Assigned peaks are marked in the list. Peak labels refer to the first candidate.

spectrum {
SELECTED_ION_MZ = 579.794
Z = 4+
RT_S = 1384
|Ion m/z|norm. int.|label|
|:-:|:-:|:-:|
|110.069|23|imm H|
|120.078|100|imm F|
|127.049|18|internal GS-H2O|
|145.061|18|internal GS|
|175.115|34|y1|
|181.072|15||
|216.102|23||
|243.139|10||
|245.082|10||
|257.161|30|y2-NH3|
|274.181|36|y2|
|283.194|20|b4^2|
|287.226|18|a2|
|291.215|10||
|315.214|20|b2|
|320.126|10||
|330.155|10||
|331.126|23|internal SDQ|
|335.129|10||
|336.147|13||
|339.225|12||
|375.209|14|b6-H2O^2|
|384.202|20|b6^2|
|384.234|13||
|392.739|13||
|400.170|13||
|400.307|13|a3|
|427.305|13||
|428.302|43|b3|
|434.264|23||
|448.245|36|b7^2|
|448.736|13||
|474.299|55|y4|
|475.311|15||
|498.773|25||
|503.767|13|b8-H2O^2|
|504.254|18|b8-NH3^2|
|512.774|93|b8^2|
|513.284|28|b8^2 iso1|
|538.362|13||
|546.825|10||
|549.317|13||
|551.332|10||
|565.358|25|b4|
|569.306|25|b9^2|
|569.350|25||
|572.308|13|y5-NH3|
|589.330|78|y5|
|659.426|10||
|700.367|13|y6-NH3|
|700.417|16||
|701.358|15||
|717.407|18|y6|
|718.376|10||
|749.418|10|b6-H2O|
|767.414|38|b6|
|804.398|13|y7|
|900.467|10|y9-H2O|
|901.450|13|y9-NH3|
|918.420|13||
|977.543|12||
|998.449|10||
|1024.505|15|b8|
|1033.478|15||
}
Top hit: (itraq4)-GLLHSDQELFNGGSQDSLVR
Assignment confidence: 99%
Runners-up: n/a
Formula: C96[13C]3H158N29[15N]O34 | Calculated mass: 2315.1628 Da | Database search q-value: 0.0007 | Neutral mass: 2315.147 Da | Residues whose order the peaks leave open: G1-L2, S5-D6, F10-G13, S17-L18

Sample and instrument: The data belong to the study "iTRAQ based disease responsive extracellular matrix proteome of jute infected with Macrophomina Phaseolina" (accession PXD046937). The specimen is from Corchorus olitorius. Sample details: run type: fraction series; material: seedling extracellular matrix; extract: CaCl2-extracted cell wall proteins; itraq mix: uninfected control (114), Macrophomina phaseolina infected 24 h (115), 48 h (116), 96 h (117); fraction: SCX fraction 6. Digested with trypsin. Analysis was carried out on TripleTOF 6600.